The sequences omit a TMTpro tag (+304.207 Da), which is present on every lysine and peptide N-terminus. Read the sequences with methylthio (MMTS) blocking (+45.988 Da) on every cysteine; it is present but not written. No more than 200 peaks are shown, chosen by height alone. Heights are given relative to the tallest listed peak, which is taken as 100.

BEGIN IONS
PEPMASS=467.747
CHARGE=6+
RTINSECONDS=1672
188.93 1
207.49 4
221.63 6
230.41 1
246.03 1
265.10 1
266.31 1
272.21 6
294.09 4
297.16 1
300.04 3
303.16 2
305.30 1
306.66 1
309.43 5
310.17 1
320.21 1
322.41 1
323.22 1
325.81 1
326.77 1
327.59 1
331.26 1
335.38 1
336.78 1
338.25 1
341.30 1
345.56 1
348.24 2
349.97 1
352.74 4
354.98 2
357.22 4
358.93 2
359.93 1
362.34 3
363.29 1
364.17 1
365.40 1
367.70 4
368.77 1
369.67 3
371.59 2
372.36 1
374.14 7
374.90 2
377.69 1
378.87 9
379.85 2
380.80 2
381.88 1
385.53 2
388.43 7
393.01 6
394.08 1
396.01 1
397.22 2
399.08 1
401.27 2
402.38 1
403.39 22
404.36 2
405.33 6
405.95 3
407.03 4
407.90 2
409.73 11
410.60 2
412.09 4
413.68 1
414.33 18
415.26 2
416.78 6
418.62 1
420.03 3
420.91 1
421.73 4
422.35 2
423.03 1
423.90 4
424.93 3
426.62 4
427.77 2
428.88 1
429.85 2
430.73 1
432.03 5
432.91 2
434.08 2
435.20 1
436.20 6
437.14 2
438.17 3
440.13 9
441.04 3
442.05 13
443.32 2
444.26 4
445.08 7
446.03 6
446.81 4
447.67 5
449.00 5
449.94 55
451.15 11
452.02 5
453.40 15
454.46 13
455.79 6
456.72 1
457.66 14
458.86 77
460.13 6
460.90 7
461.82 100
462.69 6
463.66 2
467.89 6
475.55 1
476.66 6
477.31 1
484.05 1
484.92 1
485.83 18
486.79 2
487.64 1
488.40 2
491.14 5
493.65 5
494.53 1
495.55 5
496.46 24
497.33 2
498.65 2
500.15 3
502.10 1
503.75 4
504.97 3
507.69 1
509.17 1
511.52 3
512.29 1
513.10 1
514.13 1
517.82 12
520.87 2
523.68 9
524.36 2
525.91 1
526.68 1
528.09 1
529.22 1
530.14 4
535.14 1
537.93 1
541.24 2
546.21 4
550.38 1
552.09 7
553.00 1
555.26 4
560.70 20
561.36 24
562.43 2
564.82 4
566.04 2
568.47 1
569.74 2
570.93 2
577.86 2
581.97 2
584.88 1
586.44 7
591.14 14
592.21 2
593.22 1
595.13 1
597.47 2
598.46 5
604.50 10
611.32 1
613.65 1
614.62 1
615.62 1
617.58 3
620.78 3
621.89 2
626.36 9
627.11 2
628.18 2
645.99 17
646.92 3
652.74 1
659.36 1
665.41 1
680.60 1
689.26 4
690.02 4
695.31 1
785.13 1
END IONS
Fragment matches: 272.21 = y2 +PR, 403.39 = y4++ +TK, 496.46 = y6++ +AD, 645.99 = y9++ +GIE, 626.36 = y15+++, 523.68 = b13+++, 604.50 = b15+++ +IE, 414.33 = a1, 442.05 = b10+++ or b1
Assignment: HSTASHSSSHTSGIEADTKPR
Confidence: 90%
Elemental formula: C104[13C]14H191N33[15N]4O41
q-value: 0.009
Precursor neutral mass: 2800.438 Da
Order not shown by the fragments: H1-H6, S7-S12, I14-E15, A16-D17, T18-K19, P20-R21

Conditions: The sample derives from Homo sapiens. The sample: strain: neuroblastoma cell line expressing inducible ALK-BirA*; material: cells; extract: streptavidin pull-down of biotinylated proteins. Proteins were digested with trypsin. The instrument in this experiment was Orbitrap Fusion Lumos; ions were fragmented by CID. Fragment m/z values are accurate only to about 0.5.